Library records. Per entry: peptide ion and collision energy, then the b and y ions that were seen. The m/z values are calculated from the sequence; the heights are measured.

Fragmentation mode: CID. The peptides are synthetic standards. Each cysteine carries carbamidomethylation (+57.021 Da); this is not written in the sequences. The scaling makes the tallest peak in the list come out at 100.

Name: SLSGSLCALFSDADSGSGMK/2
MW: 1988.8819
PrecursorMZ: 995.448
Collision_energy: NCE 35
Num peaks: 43
278.15 1 y_2
335.17 2 y_3
345.18 1 b_4
422.21 2 y_4
432.21 1 b_5
477.70 1 y_10²⁺
479.23 4 y_5
545.29 3 b_6
551.23 1 y_11²⁺
566.26 14 y_6
607.77 1 y_12²⁺
643.29 1 y_13²⁺
681.29 12 y_7
705.32 3 b_7
723.31 3 y_14²⁺
752.32 16 y_8
776.36 5 b_8
779.85 2 y_15²⁺
823.36 1 y_16²⁺
851.87 5 y_17²⁺
867.35 28 y_9
889.44 11 b_9
895.39 28 y_18²⁺
951.93 1 y_19²⁺
954.38 85 y_10
1036.51 10 b_10
1101.45 100 y_11
1123.55 5 b_11
1214.54 39 y_12
1238.57 6 b_12
1285.57 30 y_13
1309.61 4 b_13
1424.64 8 b_14
1445.60 32 y_14
1511.67 2 b_15
1558.69 7 y_15
1568.69 1 b_16
1645.72 2 y_16
1655.72 2 b_17
1702.74 1 y_17
1712.74 1 b_18
1789.77 1 y_18
1843.78 2 b_19

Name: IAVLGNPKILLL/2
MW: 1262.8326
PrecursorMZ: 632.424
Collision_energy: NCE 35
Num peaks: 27
185.13 4 b_2
245.19 31 y_2
284.20 23 b_3
358.27 4 y_3
397.25 19 b_8²⁺
397.28 19 b_4
405.78 1 y_7²⁺
454.30 13 b_5
471.35 3 y_4
490.83 2 y_9²⁺
510.33 41 b_10²⁺
540.36 24 y_10²⁺
566.88 87 b_11²⁺
568.35 32 b_6
575.88 4 y_11²⁺
599.45 3 y_5
665.40 2 b_7
696.50 44 y_6
793.49 4 b_8
810.54 16 y_7
867.57 57 y_8
906.58 21 b_9
980.65 24 y_9
1019.66 100 b_10
1079.72 6 y_10
1132.75 17 b_11
1150.76 2 y_11

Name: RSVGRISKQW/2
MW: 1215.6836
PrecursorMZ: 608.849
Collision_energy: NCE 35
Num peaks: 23
205.10 51 y_1
244.14 3 b_2
331.19 2 y_5²⁺
333.16 23 y_2
335.21 3 b_6²⁺
343.21 4 b_3
400.23 2 b_4
409.24 5 y_6²⁺
437.75 5 y_7²⁺
461.25 15 y_3
487.28 9 y_8²⁺
530.80 12 y_9²⁺
548.28 7 y_4
556.33 12 b_5
661.37 5 y_5
669.42 4 b_6
756.45 3 b_7
817.47 1 y_6
874.49 2 y_7
884.54 100 b_8
973.56 2 y_8
1012.60 71 b_9
1060.59 1 y_9

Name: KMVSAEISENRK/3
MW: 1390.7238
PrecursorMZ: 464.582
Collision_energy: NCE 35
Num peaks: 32
147.11 1 y_1
152.11 1 y_2²⁺
209.13 3 y_3²⁺
260.14 1 b_2
273.65 1 y_4²⁺
303.21 1 y_2
317.17 12 y_5²⁺
359.21 1 b_3
373.71 28 y_6²⁺
417.26 6 y_3
423.72 1 b_8²⁺
438.23 2 y_7²⁺
446.24 2 b_4
473.75 2 y_8²⁺
488.24 1 b_9²⁺
517.27 21 y_9²⁺
517.28 21 b_5
545.27 1 b_10²⁺
546.30 6 y_4
566.80 49 y_10²⁺
623.32 9 b_11²⁺
632.32 100 y_11²⁺
633.33 86 y_5
646.32 14 b_6
746.42 4 y_6
759.41 3 b_7
846.44 1 b_8
875.46 1 y_7
946.50 1 y_8
975.48 1 b_9
1033.53 1 y_9
1132.60 1 y_10

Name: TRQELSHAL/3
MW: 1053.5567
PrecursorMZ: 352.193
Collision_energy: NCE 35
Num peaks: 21
132.10 3 y_1
193.61 4 b_3²⁺
203.14 3 y_2
214.12 1 y_4²⁺
258.13 49 b_4²⁺
258.16 49 b_2
270.66 12 y_5²⁺
314.67 28 b_5²⁺
335.18 5 y_6²⁺
358.19 1 b_6²⁺
386.21 8 b_3
399.21 11 y_7²⁺
427.23 100 y_4
462.24 19 b_8²⁺
477.26 6 y_8²⁺
515.26 30 b_4
540.31 20 y_5
628.34 1 b_5
669.36 2 y_6
715.37 1 b_6
797.42 1 y_7

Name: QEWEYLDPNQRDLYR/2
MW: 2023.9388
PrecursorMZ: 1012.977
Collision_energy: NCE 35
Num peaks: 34
338.18 3 y_2
444.19 2 b_3
451.27 11 y_3
482.75 1 y_7²⁺
531.28 67 y_8²⁺
566.29 5 y_4
573.23 2 b_4
588.79 1 y_9²⁺
645.33 1 y_10²⁺
722.39 1 y_5
726.87 7 y_11²⁺
730.33 1 b_11²⁺
736.29 3 b_5
787.85 1 b_12²⁺
791.39 1 y_12²⁺
849.38 3 b_6
850.45 2 y_6
884.43 17 y_13²⁺
925.92 1 b_14²⁺
964.40 24 b_7
964.50 24 y_7
1061.46 100 b_8
1061.55 100 y_8
1175.50 1 b_9
1176.58 1 y_9
1289.66 1 y_10
1303.56 1 b_10
1452.72 1 y_11
1459.66 1 b_11
1574.69 4 b_12
1581.77 1 y_12
1687.77 1 b_13
1850.83 1 b_14
1896.89 1 y_14

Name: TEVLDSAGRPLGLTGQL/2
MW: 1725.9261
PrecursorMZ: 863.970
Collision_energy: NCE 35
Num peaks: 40
260.16 1 y_2
317.18 2 y_3
330.17 2 b_3
418.23 8 y_4
443.25 1 b_4
465.24 1 b_9²⁺
506.30 1 y_10²⁺
513.76 1 b_10²⁺
531.31 3 y_5
558.28 3 b_5
570.31 2 b_11²⁺
585.34 1 y_12²⁺
588.34 13 y_6
598.82 1 b_12²⁺
645.31 2 b_6
655.36 2 b_13²⁺
699.39 5 y_14²⁺
701.42 1 y_7
705.88 4 b_14²⁺
716.35 7 b_7
734.39 3 b_15²⁺
748.93 6 y_15²⁺
773.37 2 b_8
798.42 100 b_16²⁺
798.47 100 y_8
813.45 1 y_16²⁺
929.47 79 b_9
954.57 5 y_9
1011.59 20 y_10
1026.52 1 b_10
1082.63 6 y_11
1139.61 49 b_11
1169.66 9 y_12
1196.63 6 b_12
1284.69 7 y_13
1309.71 30 b_13
1397.77 3 y_14
1410.76 17 b_14
1467.78 3 b_15
1496.84 1 y_15

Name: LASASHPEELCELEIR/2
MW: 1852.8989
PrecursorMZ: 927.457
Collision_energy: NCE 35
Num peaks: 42
272.16 1 b_3
288.20 4 y_2
343.20 1 b_4
397.20 1 b_8²⁺
417.25 2 y_3
430.23 1 b_5
518.26 1 b_10²⁺
530.33 4 y_4
531.27 5 y_8²⁺
567.29 18 b_6
595.79 1 y_9²⁺
598.27 1 b_11²⁺
644.32 3 y_10²⁺
659.37 2 y_5
662.80 1 b_12²⁺
664.34 1 b_7
712.85 9 y_11²⁺
719.34 1 b_13²⁺
756.36 6 y_12²⁺
783.86 1 b_14²⁺
791.88 4 y_13²⁺
793.38 3 b_8
819.40 7 y_6
835.40 15 y_14²⁺
840.40 1 b_15²⁺
870.91 5 y_15²⁺
922.43 1 b_9
932.49 4 y_7
1035.51 4 b_10
1061.53 5 y_8
1190.57 4 y_9
1195.54 1 b_11
1287.62 100 y_10
1324.58 4 b_12
1424.68 6 y_11
1437.67 2 b_13
1511.72 3 y_12
1566.71 8 b_14
1582.75 1 y_13
1669.79 1 y_14
1679.79 2 b_15
1740.82 1 y_15

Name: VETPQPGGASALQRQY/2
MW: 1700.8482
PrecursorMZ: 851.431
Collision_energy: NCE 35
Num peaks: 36
310.14 1 y_2
330.17 2 b_3
427.22 1 b_4
466.24 9 y_3
497.26 1 y_9²⁺
525.77 1 y_10²⁺
555.28 9 b_5
574.30 9 y_11²⁺
594.30 8 y_4
638.33 2 y_12²⁺
652.33 1 b_6
686.85 100 y_13²⁺
696.87 2 b_14²⁺
707.38 7 y_5
709.35 1 b_7
737.38 76 y_14²⁺
760.89 20 b_15²⁺
766.37 2 b_8
778.42 5 y_6
801.90 2 y_15²⁺
837.41 4 b_9
865.45 8 y_7
924.44 2 b_10
936.49 3 y_8
993.51 3 y_9
995.48 3 b_11
1050.53 2 y_10
1108.56 5 b_12
1147.59 70 y_11
1236.62 6 b_13
1275.64 2 y_12
1372.70 6 y_13
1392.72 4 b_14
1473.74 1 y_14
1520.78 1 b_15
1602.79 1 y_15

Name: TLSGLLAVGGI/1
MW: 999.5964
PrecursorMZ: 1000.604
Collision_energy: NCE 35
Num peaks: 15
302.17 1 b_3
345.21 1 y_4
359.19 1 b_4
416.25 3 y_5
472.28 4 b_5
529.33 9 y_6
585.36 15 b_6
642.42 28 y_7
656.40 42 b_7
699.44 13 y_8
755.47 100 b_8
786.47 18 y_9
812.49 38 b_9
869.51 47 b_10
899.56 1 y_10

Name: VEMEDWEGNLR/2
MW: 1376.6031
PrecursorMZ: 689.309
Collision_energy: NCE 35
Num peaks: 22
229.12 20 b_2
288.20 10 y_2
360.16 8 b_3
387.70 1 y_6²⁺
402.25 8 y_3
445.21 1 y_7²⁺
459.27 68 y_4
489.20 17 b_4
575.25 100 y_9²⁺
588.31 58 y_5
604.23 31 b_5
639.77 10 y_10²⁺
774.39 50 y_6
790.31 28 b_6
889.42 69 y_7
919.35 34 b_7
976.37 5 b_8
1018.46 48 y_8
1090.41 9 b_9
1149.50 82 y_9
1203.50 10 b_10
1278.54 1 y_10

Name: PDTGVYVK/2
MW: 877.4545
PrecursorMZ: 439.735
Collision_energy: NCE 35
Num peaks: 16
147.11 8 y_1
213.09 33 b_2
246.18 5 y_2
283.17 1 y_5²⁺
314.13 11 b_3
333.69 15 y_6²⁺
371.16 2 b_4
391.21 1 y_7²⁺
409.24 15 y_3
470.22 6 b_5
508.31 4 y_4
565.33 23 y_5
633.29 11 b_6
666.38 100 y_6
732.36 11 b_7
781.41 45 y_7

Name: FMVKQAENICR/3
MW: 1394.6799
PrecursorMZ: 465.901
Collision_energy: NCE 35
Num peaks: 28
168.08 1 y_2²⁺
175.12 1 y_1
224.62 1 y_3²⁺
279.12 12 b_2
281.64 1 y_4²⁺
335.15 8 y_2
346.16 1 y_5²⁺
353.19 1 b_6²⁺
378.18 2 b_3
381.68 1 y_6²⁺
417.71 7 b_7²⁺
445.71 1 y_7²⁺
448.23 6 y_3
474.73 2 b_8²⁺
506.28 1 b_4
509.76 8 y_8²⁺
531.28 2 b_9²⁺
559.29 100 y_9²⁺
562.28 12 y_4
624.81 14 y_10²⁺
634.34 1 b_5
691.32 1 y_5
705.38 1 b_6
762.36 1 y_6
834.42 1 b_7
890.41 1 y_7
948.46 1 b_8
1061.54 1 b_9

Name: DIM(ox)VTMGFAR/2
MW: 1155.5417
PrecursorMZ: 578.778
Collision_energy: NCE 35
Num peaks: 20
175.12 14 y_1
229.12 9 b_2
246.16 11 y_2
291.15 1 y_5²⁺
376.15 42 b_3
391.20 1 y_7²⁺
393.22 13 y_3
450.25 49 y_4
464.72 100 y_8²⁺
475.22 27 b_4
521.26 78 y_9²⁺
581.29 2 y_5
682.33 71 y_6
707.31 12 b_6
764.33 12 b_7
781.40 43 y_7
911.40 13 b_8
928.44 29 y_8
982.44 11 b_9
1041.52 1 y_9